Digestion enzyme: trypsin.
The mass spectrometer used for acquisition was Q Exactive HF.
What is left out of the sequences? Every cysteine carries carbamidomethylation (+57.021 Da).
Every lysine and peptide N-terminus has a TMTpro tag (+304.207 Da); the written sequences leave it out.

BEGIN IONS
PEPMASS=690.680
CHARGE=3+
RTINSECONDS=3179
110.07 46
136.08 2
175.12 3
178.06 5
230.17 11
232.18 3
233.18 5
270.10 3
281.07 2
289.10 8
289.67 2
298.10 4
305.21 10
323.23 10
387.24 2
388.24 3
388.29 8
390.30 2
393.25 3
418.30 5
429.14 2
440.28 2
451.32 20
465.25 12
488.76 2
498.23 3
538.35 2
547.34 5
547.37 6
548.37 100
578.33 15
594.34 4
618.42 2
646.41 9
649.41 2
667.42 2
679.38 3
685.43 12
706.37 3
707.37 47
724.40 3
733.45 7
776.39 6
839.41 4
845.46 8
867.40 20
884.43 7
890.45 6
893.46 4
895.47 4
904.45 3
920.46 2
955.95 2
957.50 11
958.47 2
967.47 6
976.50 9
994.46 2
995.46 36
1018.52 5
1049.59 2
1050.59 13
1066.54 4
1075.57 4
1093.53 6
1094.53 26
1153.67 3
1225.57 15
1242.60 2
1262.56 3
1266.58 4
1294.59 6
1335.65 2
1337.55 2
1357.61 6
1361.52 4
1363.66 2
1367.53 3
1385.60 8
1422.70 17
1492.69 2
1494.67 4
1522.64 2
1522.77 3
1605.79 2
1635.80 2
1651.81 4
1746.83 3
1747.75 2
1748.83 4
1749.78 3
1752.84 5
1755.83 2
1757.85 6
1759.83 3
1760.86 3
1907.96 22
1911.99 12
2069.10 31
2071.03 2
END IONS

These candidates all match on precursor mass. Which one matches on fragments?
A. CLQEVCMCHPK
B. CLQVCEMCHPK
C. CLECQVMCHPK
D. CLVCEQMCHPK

C

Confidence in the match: confident, 99%
Ion assignments: 110.07 = immonium H | 270.10 = int(CH-CO) | 289.10 = int(CQ) | 298.10 = int(CH) | 305.21 = intact tag | 429.14 = int(MCH) | 451.32 = y1 | 465.25 = b1 | 488.76 = y5^2 | 548.37 = y2 | 578.33 = b2 | 667.42 = y3-H2O | 679.38 = a3 | 685.43 = y3 | 707.37 = b3 | 839.41 = a4 | 845.46 = y4 | 867.40 = b4 | 967.47 = a5 | 976.50 = y5 | 995.46 = b5 | 1066.54 = a6 | 1075.57 = y6 | 1094.53 = b6 | 1225.57 = b7 | 1357.61 = a8 | 1363.66 = y8 | 1385.60 = b8 | 1492.69 = y9 | 1605.79 = y10
Further peaks fit a co-eluting peptide: LEVPCDCRPGQK/3 at m/z 689.70, with 547.34 = b2 | 646.41 = b3 | 733.45 = y4 | 1018.52 = b6 | 1049.59 = y6